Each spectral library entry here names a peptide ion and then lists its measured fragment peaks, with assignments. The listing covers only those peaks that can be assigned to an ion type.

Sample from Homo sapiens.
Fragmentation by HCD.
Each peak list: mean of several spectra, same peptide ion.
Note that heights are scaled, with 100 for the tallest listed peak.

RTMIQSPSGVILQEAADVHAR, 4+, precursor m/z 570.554
pic 101.071 / 44 (Q immonium)
pic 242.150 / 42 (IQ internal)
pic 258.108 / 25 (QE internal)
pic 329.182 / 30 (IQS internal)
pic 341.182 / 38 (PSGV internal)
pic 383.215 / 31 (y_3)
pic 389.197 / 55 (b_3)
pic 454.267 / 29 (PSGVI internal)
pic 474.286 / 32 (a_4)
pic 482.284 / 53 (y_4)
pic 489.742 / 31 (y_9-H2O^2)
pic 490.237 / 33 (y_9-NH3^2)
pic 502.281 / 100 (b_4)
pic 597.311 / 42 (y_5)
pic 630.340 / 75 (b_5)
pic 668.348 / 57 (y_6)
pic 689.377 / 47 (a_6)
pic 717.370 / 81 (b_6)
pic 733.392 / 26 (y_14^2)
pic 739.386 / 76 (y_7)
pic 868.428 / 89 (y_8)
pic 958.477 / 25 (b_9)
pic 996.487 / 59 (y_9)
pic 1109.570 / 47 (y_10)
pic 1222.655 / 22 (y_11)
Conf.: 0.99

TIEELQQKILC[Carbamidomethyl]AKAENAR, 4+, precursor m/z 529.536
pic 101.071 / 6 (Q immonium)
pic 133.043 / 4 (C(cam) immonium)
pic 175.119 / 4 (y_1)
pic 187.144 / 100 (a_2)
pic 215.139 / 15 (b_2)
pic 231.098 / 6 (EE-CO internal)
pic 241.082 / 3 (EE-H2O internal)
pic 242.150 / 4 (LQ internal)
pic 259.093 / 10 (EE internal)
pic 372.177 / 3 (IEE internal)
pic 460.225 / 6 (y_8^2)
pic 489.243 / 5 (y_4)
pic 516.768 / 7 (y_9^2)
pic 548.307 / 12 (y_14^3)
pic 560.279 / 18 (y_5)
pic 573.308 / 7 (y_10^2)
pic 591.322 / 10 (y_15^3)
pic 634.336 / 50 (y_16^3)
pic 637.357 / 10 (y_11^2)
pic 672.031 / 5 (y_17^3)
pic 688.375 / 8 (y_6)
pic 692.381 / 3 (y_12-H2O^2)
pic 692.876 / 8 (y_12-NH3^2)
pic 701.386 / 11 (y_12^2)
pic 756.409 / 4 (y_13-H2O^2)
pic 756.906 / 9 (y_13-NH3^2)
pic 759.411 / 6 (y_7)
pic 765.415 / 7 (y_13^2)
pic 821.958 / 8 (y_14^2)
pic 919.443 / 7 (y_8)
pic 1032.527 / 4 (y_9)
Conf.: 0.99